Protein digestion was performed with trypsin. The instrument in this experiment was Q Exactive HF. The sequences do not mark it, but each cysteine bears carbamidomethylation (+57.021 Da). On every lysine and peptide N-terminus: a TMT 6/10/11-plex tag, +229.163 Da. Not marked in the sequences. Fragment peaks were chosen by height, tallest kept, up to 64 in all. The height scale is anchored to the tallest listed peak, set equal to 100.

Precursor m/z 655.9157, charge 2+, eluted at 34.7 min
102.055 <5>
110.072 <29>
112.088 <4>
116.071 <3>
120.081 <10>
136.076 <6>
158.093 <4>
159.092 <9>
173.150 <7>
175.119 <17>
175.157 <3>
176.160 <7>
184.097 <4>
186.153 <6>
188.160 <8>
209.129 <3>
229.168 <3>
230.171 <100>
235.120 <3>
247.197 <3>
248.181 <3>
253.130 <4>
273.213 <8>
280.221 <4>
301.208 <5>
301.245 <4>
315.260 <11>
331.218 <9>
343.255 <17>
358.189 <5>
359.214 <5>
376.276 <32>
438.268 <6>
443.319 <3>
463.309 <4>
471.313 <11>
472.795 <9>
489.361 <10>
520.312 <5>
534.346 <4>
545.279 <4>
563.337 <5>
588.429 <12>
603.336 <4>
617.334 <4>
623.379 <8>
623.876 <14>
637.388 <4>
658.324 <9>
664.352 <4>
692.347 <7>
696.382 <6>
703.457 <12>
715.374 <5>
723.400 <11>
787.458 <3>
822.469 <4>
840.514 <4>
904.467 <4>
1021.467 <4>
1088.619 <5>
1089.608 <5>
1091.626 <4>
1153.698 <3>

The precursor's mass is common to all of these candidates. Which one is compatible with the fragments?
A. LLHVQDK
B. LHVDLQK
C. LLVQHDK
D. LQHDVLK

Select D (LQHDVLK).

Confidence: secure
Annotation: 110.072 = H immonium; 230.171 = whole tag; 315.260 = a1; 343.255 = b1; 376.276 = y1; 443.319 = a2; 471.313 = b2; 489.361 = y2; 588.429 = y3; 703.457 = y4; 723.400 = b4; 822.469 = b5; 840.514 = y5